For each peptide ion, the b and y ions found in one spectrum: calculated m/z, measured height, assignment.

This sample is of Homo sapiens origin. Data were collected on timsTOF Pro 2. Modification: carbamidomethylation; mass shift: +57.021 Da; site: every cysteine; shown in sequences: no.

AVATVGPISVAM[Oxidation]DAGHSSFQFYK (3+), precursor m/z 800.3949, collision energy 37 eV
242.150	382	b3
343.198	298	b4
457.245	246	y3
499.287	293	b6
732.372	235	y5
802.364	419	y14(2+)
834.406	241	b18(2+)
845.880	523	y15(2+)
902.422	267	y16(2+)
906.436	366	y7
950.949	303	y17(2+)
979.459	999	y18(2+)
1028.994	439	y19(2+)
1045.504	267	b21(2+)
1079.517	199	y20(2+)
1115.036	586	y21(2+)
1171.553	486	y10

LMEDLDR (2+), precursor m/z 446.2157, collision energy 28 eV
245.132	10	b2
290.146	36	y2
374.174	5	b3
403.230	170	y3
489.201	12	b4
518.257	187	y4
647.299	999	y5
778.340	551	y6

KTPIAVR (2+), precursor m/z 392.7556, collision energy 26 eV
230.150	108	b2
274.187	120	y2
345.224	129	y3
458.309	143	y4
555.361	999	y5
656.409	85	y6

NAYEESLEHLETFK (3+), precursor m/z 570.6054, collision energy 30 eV
294.181	359	y2
349.151	314	b3
387.711	371	y6(2+)
395.229	448	y3
452.232	602	y7(2+)
508.774	679	y8(2+)
524.271	429	y4
552.290	577	y9(2+)
616.812	493	y10(2+)
637.356	295	y5
681.333	512	y11(2+)
762.864	519	y12(2+)
774.414	403	y6
798.383	999	y13(2+)
903.457	320	y7
1016.541	333	y8
1103.573	70	y9
1232.616	141	y10

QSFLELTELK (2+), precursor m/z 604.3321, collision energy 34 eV
490.287	182	y4
603.371	290	y5
732.414	999	y6
845.498	375	y7
992.566	125	y8
1079.598	420	y9

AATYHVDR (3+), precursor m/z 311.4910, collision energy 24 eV
263.640	661	y4(2+)
290.146	383	y2
389.214	611	y3
395.696	504	y6(2+)
431.214	515	y7(2+)
526.273	999	y4
643.320	222	b6
689.337	666	y5
790.384	272	y6

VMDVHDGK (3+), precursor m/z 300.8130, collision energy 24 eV
204.134	314	y2
228.614	999	y4(2+)
319.161	856	y3
456.220	771	y4
555.289	74	y5
670.315	280	y6

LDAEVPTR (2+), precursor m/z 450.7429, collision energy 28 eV
229.118	114	b2
276.167	75	y2
300.155	110	b3
373.219	309	y3
429.198	136	b4
472.288	458	y4
528.266	53	b5
601.330	288	y5
672.367	999	y6
787.394	877	y7